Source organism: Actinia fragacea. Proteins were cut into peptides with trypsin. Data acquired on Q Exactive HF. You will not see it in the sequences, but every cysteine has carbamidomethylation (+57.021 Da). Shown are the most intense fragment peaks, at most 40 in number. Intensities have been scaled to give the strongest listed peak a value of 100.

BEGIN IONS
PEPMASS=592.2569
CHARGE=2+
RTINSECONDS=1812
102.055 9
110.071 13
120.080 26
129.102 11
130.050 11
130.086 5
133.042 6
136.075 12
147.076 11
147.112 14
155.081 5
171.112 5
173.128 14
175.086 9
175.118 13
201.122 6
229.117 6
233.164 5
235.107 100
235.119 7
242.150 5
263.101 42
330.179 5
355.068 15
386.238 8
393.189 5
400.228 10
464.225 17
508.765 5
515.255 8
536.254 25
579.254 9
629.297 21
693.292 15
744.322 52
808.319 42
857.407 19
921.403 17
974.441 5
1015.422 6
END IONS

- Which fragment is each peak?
  - y1 +R, 175.118
- y3 +AM[Oxidation], 393.189
- y4 +A, 464.225
- y5 +D, 579.254
- y6 +N, 693.292
- y7 +D, 808.319
- y8 +I, 921.403
- b2 +DF, 263.101
- y4-CH4SO, 400.228
- y5-CH4SO, 515.255
- y6-CH4SO, 629.297
- y7-CH4SO, 744.322
- y8-CH4SO, 857.407
- a2, 235.107
- int ID-CO, 201.122
- int ID, 229.117
- imm F, 120.080

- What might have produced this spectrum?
  DFIDNDAAM[Oxidation]R (prob. 0.99)